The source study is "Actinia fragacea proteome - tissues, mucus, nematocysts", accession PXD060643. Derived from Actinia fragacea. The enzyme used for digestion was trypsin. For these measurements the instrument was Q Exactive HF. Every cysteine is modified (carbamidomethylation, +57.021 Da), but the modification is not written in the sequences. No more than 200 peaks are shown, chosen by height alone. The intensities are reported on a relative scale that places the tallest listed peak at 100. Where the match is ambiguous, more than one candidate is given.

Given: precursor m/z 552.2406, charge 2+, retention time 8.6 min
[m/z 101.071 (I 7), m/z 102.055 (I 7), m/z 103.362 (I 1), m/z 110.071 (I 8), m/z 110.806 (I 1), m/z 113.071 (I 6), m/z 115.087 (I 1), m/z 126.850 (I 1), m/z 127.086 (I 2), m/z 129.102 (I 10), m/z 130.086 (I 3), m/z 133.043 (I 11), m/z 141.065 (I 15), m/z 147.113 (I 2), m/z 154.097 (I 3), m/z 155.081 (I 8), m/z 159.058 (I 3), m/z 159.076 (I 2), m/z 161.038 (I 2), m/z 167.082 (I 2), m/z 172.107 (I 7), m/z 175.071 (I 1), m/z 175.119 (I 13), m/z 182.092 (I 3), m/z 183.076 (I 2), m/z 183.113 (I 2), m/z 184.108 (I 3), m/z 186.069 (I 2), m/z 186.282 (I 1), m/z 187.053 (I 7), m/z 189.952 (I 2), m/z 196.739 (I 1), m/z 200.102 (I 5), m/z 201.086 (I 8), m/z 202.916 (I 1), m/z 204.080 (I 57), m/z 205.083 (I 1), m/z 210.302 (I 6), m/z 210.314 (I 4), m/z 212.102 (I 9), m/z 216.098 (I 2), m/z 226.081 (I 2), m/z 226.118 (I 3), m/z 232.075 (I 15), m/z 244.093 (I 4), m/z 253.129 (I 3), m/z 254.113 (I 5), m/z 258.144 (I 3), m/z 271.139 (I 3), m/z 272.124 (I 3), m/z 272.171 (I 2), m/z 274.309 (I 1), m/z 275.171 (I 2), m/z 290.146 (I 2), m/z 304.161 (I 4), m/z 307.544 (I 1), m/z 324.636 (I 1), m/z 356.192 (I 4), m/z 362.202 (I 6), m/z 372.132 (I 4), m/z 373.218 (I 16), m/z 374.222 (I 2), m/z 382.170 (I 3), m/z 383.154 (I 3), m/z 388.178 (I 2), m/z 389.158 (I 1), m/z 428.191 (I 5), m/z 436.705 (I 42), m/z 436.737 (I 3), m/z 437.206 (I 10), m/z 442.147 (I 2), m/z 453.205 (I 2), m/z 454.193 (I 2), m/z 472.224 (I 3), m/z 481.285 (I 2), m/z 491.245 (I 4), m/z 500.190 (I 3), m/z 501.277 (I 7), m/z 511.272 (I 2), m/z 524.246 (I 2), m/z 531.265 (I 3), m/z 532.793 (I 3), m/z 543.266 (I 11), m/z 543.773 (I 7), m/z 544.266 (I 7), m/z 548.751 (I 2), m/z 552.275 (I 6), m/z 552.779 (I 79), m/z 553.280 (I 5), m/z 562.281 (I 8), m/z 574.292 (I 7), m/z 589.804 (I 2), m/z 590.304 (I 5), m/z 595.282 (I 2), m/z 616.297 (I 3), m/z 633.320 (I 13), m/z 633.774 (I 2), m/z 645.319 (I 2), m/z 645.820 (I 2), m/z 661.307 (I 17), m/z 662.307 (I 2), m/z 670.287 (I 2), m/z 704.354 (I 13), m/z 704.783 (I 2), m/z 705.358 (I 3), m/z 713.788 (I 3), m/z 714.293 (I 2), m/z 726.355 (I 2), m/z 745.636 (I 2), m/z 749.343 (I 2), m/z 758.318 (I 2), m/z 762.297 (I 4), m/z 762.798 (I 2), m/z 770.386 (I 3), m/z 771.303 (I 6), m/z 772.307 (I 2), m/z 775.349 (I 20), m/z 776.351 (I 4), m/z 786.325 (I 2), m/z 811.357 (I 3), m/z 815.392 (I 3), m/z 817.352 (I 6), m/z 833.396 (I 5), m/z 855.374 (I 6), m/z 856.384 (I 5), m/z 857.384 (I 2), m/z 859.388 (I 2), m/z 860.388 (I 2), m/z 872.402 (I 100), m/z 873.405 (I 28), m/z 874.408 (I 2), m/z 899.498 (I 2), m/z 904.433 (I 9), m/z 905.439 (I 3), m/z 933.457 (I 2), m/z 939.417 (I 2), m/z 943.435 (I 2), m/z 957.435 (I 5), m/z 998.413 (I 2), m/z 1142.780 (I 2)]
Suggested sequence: CAPNCQPTR
Probability: 0.99
Calculated monoisotopic mass: 1102.4648 Da
Precursor error: +1.7 ppm
Matched intensity: 47%
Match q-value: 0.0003
Measured neutral mass: 1102.467 Da
Peak assignments: 101.071 = imm. Q, 133.043 = a1, 175.119 = y1, 184.108 = internal-PN-CO, 204.080 = a2, 205.083 = a2+i, 212.102 = internal-PN, 226.118 = internal-QP, 232.075 = b2, 356.192 = y3-NH3, 372.132 = internal-PNC, 373.218 = y3, 374.222 = y3+i, 388.178 = y6^2, 428.191 = y7-NH3^2, 436.705 = y7^2, 437.206 = y7^2+i, 472.224 = y8^2, 500.190 = internal-PNCQ, 501.277 = y4, 661.307 = y5, 662.307 = y5+i, 758.318 = y6-NH3, 775.349 = y6, 776.351 = y6+i, 855.374 = y7-NH3, 856.384 = y7-NH3+i, 857.384 = y7-NH3+2i, 872.402 = y7, 873.405 = y7+i, 874.408 = y7+2i, 943.435 = y8